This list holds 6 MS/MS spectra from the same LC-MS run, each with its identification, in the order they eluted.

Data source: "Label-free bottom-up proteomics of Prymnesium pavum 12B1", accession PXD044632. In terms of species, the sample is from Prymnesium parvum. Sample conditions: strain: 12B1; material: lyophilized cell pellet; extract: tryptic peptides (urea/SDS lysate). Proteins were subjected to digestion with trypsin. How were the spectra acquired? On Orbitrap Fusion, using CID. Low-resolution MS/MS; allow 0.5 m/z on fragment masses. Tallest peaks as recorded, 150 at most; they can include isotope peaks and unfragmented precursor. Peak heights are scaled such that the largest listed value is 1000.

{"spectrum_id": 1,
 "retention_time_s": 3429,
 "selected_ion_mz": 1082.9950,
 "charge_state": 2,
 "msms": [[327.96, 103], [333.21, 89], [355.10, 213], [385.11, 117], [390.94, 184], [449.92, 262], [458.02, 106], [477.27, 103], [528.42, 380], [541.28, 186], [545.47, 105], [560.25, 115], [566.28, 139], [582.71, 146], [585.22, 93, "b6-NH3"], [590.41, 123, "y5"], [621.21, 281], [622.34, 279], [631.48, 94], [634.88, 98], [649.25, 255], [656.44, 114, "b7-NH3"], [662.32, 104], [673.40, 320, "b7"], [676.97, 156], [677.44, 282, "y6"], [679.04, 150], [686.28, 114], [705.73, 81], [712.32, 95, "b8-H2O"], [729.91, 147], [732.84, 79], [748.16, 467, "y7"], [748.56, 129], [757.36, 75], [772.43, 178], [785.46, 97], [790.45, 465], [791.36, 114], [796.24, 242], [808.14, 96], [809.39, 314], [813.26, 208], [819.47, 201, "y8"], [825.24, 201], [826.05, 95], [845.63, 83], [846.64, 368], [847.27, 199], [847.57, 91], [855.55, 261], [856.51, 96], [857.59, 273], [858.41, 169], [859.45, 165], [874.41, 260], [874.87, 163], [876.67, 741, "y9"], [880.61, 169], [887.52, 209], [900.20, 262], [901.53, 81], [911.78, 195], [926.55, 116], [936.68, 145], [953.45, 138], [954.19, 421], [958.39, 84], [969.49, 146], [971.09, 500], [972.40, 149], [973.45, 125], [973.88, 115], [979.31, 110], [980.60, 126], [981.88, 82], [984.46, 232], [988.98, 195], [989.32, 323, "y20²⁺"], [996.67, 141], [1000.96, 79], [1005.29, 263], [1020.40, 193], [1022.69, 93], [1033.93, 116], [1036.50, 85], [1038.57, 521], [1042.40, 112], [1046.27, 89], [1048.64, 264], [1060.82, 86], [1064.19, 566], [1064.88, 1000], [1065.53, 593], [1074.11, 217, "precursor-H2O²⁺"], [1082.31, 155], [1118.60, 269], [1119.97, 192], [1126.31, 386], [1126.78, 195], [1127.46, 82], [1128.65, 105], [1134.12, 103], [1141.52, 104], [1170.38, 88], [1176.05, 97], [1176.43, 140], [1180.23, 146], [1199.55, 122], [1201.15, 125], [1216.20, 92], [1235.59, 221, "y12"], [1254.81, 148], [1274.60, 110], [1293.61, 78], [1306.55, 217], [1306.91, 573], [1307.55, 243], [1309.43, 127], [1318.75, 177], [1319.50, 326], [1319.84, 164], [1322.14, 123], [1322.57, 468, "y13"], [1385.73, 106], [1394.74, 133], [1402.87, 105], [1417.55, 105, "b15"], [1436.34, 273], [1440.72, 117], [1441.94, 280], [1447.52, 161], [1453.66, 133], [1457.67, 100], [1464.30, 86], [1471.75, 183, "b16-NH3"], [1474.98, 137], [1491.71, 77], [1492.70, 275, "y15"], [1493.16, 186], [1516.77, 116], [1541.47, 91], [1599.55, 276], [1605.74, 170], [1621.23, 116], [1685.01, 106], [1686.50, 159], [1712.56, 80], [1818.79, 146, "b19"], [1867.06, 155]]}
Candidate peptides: {"TSNNQGAGLSTEEGAASQDLSK": 0.99}
Theoretical neutral mass: 2163.9880 Da
Protein match: Uncharacterized protein (AB1Y20_015009, A0AB34K048)
Taxon: Prymnesium parvum
Observed mass: 2163.975 Da
Residues the ladder does not order: T1-S2, N3-A7, G8-L9, T11-E13, Q18-D19, L20-K22

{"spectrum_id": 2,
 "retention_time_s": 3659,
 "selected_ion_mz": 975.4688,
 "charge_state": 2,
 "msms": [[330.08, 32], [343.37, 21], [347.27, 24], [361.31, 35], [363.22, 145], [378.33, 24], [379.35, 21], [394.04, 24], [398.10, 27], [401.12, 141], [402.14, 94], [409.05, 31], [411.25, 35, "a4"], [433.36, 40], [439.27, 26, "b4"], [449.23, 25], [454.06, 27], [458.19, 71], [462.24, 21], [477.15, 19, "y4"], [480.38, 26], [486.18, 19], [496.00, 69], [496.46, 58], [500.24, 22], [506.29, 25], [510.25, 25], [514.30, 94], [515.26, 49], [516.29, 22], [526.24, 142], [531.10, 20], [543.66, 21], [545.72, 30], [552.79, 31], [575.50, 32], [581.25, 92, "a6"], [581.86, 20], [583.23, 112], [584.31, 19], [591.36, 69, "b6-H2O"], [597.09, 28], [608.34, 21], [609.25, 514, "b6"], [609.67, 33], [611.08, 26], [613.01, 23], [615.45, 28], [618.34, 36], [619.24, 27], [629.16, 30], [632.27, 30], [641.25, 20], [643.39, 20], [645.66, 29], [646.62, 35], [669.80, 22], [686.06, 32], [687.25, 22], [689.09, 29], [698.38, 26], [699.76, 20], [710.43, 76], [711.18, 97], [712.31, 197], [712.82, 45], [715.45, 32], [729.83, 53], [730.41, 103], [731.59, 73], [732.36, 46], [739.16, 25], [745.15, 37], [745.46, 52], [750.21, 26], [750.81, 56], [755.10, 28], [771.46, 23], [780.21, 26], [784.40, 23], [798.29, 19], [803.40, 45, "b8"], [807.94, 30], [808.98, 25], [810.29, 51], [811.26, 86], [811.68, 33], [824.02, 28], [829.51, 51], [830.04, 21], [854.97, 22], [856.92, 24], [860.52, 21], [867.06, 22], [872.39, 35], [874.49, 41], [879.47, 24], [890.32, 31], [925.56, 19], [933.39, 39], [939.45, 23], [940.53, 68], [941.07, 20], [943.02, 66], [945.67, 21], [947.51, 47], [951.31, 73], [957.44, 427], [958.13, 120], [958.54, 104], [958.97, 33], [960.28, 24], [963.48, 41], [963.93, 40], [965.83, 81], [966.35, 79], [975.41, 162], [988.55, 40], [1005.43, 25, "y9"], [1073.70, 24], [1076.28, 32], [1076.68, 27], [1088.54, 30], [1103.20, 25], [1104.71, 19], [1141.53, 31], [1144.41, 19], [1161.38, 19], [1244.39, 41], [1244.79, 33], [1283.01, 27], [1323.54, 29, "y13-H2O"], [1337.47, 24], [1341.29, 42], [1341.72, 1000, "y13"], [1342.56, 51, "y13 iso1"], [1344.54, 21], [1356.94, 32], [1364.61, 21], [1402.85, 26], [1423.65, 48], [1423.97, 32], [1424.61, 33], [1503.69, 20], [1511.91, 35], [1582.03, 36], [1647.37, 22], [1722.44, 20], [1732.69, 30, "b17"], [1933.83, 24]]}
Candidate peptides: {"SDVHGLPPAAENVDAVC[+57.0215]AK": 0.90}
Theoretical neutral mass: 1948.9313 Da
Protein match: Beta-adaptin appendage C-terminal subdomain domain-containing protein (AB1Y20_007749, A0AB34IUV0)
Taxon: Prymnesium parvum
Observed mass: 1948.923 Da
Residues the ladder does not order: S1-H4, G5-L6, E11-A15, V16-C17, A18-K19

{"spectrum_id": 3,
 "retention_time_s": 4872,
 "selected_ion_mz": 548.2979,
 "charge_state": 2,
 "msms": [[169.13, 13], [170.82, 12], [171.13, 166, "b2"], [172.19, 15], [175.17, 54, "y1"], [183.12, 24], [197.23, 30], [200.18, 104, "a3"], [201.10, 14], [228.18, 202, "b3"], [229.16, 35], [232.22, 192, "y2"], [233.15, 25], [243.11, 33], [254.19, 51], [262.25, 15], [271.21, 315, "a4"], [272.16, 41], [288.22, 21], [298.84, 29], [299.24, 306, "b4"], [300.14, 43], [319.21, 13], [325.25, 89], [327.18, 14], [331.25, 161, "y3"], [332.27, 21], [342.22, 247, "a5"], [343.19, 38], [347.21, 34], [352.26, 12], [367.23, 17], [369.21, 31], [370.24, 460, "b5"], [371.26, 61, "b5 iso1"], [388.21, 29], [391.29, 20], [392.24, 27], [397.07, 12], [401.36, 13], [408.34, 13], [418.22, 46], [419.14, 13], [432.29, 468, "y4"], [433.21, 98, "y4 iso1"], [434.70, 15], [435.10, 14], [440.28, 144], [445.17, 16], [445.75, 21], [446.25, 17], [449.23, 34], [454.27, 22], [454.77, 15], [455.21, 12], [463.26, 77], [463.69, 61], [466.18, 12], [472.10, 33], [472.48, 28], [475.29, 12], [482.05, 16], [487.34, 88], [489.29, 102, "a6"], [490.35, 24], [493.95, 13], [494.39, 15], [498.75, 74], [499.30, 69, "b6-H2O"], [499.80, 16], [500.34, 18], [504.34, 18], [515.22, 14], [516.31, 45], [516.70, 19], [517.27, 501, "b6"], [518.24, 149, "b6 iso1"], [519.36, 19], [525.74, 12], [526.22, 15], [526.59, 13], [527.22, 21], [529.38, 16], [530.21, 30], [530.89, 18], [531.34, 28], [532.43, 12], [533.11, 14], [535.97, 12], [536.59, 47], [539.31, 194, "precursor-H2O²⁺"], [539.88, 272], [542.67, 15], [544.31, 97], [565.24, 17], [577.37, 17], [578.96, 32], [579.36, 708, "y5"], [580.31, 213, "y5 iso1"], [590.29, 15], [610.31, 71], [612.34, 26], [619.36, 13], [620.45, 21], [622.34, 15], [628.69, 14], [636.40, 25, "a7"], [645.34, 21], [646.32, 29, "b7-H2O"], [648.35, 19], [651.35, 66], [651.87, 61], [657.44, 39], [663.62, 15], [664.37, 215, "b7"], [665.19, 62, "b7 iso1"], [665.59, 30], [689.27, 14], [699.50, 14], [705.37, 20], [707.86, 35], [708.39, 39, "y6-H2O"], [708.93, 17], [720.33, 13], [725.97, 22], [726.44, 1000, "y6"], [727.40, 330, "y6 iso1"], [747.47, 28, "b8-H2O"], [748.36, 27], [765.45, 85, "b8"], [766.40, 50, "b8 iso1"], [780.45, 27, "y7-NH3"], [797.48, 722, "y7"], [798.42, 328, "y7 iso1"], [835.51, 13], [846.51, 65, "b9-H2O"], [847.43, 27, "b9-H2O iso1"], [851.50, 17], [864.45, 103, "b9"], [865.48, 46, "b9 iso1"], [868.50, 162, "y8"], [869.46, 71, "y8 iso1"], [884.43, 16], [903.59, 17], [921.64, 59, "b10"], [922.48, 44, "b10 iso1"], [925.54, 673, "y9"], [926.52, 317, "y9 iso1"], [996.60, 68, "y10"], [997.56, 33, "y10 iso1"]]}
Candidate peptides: {"VAGAAFFTVGR": 0.99}
Theoretical neutral mass: 1094.5873 Da
Protein match: Inorganic diphosphatase (AB1Y20_015178, A0AB34JZM8)
Taxon: Prymnesium parvum
Observed mass: 1094.581 Da
Residues the ladder does not order: none

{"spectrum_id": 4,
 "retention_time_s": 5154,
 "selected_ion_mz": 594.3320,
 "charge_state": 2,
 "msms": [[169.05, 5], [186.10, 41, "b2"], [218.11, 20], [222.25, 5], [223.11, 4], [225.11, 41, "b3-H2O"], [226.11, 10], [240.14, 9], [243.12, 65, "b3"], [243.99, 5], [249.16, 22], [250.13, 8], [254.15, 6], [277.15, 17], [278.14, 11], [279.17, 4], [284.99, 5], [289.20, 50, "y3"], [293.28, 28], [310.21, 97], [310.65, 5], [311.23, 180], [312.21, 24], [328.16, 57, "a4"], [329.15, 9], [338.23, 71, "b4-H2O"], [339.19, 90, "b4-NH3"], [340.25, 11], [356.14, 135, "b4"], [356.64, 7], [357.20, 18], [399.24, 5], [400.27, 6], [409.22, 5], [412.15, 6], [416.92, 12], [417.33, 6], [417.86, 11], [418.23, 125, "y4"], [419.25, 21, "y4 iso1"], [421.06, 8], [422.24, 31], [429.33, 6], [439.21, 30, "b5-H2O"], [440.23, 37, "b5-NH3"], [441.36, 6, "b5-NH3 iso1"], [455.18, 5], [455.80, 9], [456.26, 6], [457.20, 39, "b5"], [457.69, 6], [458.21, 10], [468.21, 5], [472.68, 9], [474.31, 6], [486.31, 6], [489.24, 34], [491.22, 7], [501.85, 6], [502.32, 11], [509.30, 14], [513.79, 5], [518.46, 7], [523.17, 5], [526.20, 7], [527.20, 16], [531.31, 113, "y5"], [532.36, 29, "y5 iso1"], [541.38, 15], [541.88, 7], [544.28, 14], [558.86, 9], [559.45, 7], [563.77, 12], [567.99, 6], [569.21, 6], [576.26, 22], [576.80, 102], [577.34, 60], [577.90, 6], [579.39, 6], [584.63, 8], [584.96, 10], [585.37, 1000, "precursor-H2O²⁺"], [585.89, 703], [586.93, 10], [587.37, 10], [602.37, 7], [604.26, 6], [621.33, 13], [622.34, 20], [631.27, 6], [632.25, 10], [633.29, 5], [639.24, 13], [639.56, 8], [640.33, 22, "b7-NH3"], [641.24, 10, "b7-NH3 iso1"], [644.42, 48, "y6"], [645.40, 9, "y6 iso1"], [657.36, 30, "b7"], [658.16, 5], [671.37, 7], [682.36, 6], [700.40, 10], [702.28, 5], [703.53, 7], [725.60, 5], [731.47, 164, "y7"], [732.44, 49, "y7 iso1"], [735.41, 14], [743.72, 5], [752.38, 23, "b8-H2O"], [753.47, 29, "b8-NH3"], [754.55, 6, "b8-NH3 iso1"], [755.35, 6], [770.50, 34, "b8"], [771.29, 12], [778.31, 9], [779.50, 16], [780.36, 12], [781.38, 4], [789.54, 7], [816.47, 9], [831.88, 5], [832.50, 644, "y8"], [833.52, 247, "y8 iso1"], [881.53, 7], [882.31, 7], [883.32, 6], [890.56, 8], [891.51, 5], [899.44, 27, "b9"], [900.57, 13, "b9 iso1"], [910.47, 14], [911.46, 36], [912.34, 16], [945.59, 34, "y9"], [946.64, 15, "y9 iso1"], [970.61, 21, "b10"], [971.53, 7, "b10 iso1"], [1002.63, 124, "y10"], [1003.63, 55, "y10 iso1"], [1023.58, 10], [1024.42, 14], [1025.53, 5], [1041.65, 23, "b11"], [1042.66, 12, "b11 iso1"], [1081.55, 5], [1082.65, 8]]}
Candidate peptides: {"ANGITSILEAAK": 0.99}
Theoretical neutral mass: 1186.6558 Da
Protein match: ATP synthase subunit 5, mitochondrial (AB1Y20_004323, A0AB34IYH1)
Taxon: Prymnesium parvum
Observed mass: 1186.649 Da
Residues the ladder does not order: A1-N2

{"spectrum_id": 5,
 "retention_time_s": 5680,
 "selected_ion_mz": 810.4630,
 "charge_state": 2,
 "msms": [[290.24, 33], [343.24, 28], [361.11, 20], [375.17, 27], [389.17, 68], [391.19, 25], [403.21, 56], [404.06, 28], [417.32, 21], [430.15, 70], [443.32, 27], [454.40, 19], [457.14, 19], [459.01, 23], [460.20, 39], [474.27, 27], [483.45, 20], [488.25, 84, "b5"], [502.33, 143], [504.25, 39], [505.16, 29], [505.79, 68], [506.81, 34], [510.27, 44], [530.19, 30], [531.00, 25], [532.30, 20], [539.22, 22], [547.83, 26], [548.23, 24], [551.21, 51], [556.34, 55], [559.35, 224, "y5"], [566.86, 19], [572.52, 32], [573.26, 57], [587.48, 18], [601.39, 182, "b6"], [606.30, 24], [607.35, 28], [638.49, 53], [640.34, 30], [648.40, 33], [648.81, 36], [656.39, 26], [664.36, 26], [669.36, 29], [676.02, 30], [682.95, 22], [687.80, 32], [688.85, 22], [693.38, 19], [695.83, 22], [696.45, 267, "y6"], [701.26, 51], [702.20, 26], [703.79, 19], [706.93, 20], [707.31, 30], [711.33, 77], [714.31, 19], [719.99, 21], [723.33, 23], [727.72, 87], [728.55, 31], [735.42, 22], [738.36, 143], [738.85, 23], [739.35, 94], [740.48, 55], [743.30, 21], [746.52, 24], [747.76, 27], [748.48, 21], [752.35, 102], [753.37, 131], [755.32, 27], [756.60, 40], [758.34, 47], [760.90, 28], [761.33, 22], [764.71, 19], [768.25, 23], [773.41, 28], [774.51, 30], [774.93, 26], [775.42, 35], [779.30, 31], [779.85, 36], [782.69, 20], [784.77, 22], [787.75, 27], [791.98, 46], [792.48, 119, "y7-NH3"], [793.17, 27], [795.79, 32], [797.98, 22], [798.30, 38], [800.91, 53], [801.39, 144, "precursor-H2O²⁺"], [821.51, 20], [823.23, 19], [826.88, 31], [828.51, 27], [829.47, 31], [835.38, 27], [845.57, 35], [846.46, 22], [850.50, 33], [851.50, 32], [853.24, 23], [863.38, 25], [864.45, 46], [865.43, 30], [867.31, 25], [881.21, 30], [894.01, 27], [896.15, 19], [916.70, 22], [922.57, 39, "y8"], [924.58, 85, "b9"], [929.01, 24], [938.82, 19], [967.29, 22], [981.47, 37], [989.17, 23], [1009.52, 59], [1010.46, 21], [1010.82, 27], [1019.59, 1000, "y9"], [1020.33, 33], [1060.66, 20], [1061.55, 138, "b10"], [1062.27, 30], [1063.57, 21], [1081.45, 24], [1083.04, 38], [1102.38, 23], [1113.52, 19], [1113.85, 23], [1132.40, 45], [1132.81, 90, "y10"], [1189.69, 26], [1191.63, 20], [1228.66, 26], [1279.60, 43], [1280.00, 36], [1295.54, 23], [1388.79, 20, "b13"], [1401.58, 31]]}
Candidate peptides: {"VVAAFLPLLHPTEGR": 0.99}
Theoretical neutral mass: 1618.9195 Da
Protein match: Protochlorophyllide reductase (AB1Y20_013584, A0AB34IG08)
Taxon: Prymnesium parvum
Observed mass: 1618.911 Da
Residues the ladder does not order: V1-F5, P11-E13, G14-R15

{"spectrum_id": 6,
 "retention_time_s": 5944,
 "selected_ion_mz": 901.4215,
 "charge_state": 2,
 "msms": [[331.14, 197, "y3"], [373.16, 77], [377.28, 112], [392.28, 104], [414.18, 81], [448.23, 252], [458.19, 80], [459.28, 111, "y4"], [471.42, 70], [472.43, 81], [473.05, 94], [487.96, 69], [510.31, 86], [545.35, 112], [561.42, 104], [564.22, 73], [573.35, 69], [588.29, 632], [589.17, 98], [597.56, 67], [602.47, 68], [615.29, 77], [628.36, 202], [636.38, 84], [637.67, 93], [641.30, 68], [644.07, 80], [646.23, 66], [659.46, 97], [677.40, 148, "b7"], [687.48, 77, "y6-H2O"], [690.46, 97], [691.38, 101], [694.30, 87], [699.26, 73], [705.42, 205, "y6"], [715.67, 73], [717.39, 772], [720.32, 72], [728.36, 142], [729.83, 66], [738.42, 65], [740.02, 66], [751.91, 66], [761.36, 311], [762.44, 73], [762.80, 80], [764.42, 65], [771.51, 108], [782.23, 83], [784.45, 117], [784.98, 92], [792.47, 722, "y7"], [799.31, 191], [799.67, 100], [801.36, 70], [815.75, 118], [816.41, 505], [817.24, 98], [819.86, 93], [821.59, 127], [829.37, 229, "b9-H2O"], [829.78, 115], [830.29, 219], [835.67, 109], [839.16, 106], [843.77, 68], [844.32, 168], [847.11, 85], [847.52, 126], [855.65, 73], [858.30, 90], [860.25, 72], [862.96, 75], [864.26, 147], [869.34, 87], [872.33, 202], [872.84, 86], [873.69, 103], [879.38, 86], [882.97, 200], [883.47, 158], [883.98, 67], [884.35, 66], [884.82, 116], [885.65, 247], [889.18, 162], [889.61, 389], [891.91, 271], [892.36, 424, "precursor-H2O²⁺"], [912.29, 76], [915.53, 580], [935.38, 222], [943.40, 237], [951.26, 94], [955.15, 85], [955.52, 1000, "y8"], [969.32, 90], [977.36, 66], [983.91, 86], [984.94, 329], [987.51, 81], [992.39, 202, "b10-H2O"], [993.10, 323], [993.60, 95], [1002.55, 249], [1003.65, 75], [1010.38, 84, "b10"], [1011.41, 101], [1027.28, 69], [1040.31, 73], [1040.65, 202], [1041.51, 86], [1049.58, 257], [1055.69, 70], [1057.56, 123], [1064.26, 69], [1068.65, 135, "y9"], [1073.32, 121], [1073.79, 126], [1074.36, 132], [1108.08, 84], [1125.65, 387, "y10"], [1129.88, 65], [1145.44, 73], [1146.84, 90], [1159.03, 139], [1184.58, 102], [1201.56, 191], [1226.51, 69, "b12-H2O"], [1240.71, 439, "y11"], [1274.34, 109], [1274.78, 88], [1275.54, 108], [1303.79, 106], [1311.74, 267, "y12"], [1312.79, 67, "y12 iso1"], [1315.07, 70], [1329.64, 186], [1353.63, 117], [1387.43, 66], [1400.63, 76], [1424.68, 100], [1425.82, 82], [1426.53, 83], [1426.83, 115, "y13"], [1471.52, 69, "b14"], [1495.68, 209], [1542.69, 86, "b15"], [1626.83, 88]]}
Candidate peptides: {"GNGFDADGLYSM[+15.9949]VQALK": 0.99}
Theoretical neutral mass: 1800.8353 Da
Protein match: Uncharacterized protein (AB1Y20_004064, A0AB34J6S8)
Taxon: Prymnesium parvum
Observed mass: 1800.828 Da
Residues the ladder does not order: G1-F4, M12-V13, L16-K17